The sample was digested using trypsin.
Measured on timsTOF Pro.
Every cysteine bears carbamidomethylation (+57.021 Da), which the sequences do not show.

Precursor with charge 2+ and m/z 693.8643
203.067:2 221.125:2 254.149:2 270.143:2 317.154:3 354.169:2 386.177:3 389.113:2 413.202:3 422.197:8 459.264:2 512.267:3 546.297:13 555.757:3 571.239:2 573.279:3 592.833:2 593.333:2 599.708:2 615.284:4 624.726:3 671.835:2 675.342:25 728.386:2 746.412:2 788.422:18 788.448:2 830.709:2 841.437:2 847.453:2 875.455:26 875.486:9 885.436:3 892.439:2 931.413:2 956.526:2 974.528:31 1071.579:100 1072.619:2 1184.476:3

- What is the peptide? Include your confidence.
  SDLPVSLESGNIR (confident)

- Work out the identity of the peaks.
  * 1071.579 = y10
* 974.528 = y9
* 875.455 = y8
* 675.342 = y6
* 788.422 = y7
* 546.297 = y5
* 413.202 = b4
* 512.267 = b5
* 592.833 = y11++
* 593.333 = y11++ 13C
* 841.437 = b8
* 459.264 = y4
* 203.067 = b2
* 956.526 = y9-H2O

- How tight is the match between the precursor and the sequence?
  From the calculated m/z, 693.8648, an error of -0.7 ppm follows.

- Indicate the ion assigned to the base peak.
  m/z 1071.579 is labelled y10, which refers to the last 10 residues (PVSLESGNIR), charge 1+.

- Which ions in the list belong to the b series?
  b2, b4, b5 and b8.

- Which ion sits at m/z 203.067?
  m/z 203.067 = b2; the first 2 residues (SD), charge 1+.